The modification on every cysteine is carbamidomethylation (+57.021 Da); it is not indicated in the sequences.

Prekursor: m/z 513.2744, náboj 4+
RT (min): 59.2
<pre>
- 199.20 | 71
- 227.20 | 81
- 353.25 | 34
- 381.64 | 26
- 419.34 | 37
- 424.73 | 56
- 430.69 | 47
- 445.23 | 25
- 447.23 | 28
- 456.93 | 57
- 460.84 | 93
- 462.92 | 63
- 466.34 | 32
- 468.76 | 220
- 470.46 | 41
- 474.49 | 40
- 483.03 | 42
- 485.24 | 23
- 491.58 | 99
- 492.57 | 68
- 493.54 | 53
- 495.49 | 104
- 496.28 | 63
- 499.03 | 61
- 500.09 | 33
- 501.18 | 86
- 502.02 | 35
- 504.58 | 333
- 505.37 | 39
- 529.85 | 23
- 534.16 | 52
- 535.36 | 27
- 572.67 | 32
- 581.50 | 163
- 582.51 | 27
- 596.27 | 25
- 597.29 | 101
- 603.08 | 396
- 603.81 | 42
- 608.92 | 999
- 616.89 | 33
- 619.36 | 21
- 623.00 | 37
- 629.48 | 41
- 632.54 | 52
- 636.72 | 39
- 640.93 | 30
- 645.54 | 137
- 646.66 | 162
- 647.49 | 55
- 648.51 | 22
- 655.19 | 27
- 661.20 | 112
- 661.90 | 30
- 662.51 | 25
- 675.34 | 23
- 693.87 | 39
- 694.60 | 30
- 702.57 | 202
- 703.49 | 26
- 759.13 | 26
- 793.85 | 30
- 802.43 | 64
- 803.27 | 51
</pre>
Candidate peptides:
#1 LLGYSINQQIENDRMKK [high]
Mass error: +0.4 ppm
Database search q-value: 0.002
Protein: Global transcriptional regulator CodY (codY, P39779)
Stretches of unproven order: G3-Y4, S5-I6, Q9-I10, E11-K17
Peak identities:
* 608.92 = y15+++
* 468.76 = y11+++
* 702.57 = y11++
* 581.50 = y9++
* 646.66 = y16+++
* 645.54 = y10++
* 460.84 = y7++
* 227.20 = b2
* 199.20 = a2
* 447.23 = b4

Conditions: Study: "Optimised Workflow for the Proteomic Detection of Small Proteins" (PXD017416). Material from Bacillus subtilis subsp. subtilis str. 168 was analysed. Conditions of this sample: strain: 168 trp+; material: cells; extract: Lys-C digest; method: LTQ Orbitrap Elite, CID. The technique used to fragment the peptides was CID. Fragments were measured at unit resolution, so match them within 0.5 m/z.